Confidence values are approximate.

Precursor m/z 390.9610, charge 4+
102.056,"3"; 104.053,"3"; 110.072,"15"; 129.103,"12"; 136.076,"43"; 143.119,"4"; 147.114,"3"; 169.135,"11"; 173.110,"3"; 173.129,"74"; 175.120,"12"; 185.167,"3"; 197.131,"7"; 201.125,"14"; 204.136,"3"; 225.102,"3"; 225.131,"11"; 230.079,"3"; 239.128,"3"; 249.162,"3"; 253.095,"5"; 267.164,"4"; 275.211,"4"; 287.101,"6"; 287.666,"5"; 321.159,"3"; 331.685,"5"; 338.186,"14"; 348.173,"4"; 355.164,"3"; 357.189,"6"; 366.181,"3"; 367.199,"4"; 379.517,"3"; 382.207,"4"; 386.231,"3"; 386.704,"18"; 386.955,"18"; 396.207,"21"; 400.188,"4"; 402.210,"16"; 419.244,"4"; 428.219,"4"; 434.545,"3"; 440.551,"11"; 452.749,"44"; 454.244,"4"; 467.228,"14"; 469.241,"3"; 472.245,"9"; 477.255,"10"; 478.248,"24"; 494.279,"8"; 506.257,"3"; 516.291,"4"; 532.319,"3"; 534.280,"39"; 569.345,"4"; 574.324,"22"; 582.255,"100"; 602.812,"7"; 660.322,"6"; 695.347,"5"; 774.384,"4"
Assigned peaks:
| m/z | ion |
|---|---|
| 452.749 | y7^2+ |
| 136.076 | imm. Y |
| 534.280 | y8^2+ |
| 478.248 | y11^3+ |
| 396.207 | y6^2+ |
| 386.955 | precursor-NH3^4+ isotope |
| 386.704 | precursor-NH3^4+ |
| 402.210 | y9^3+ |
| 110.072 | imm. H |
| 175.120 | y1 |
| 440.551 | y10^3+ |
| 477.255 | b4-NH3 |
| 494.279 | b4 |
| 602.812 | y9^2+ |
| 660.322 | y10^2+ |
| 331.685 | y5^2+ |
| 253.095 | int. DH |
| 516.291 | y4-NH3 |
| 267.164 | y4^2+ |
| 774.384 | y6-NH3 |
| 366.181 | int. LDH |
| 102.056 | imm. E |
| 225.102 | int. DH-CO |
| 239.128 | b4-NH3^2+ |
Candidates:
- KLDHYLEETTRR | very high, 99%
Modifications: none
Intensity explained: 45%
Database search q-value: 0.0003
Measured neutral mass: 1559.815 Da
Stretches of unproven order: T9-R11

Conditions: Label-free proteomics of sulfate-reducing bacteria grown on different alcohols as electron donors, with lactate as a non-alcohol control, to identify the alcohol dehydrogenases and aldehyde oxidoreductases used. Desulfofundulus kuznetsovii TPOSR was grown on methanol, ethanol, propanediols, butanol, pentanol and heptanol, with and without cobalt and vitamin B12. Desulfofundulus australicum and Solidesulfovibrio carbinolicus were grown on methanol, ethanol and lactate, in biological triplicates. The sample: material: cells; genotype: wild type; treatment: electron donor: ethanol; dose: 20 mM; medium: sulfate basal medium with cobalt and vitamin B12; time: mid-exponential phase. Protease for the digest: trypsin. The instrument in this experiment was Orbitrap Exploris 480; ions were fragmented by HCD.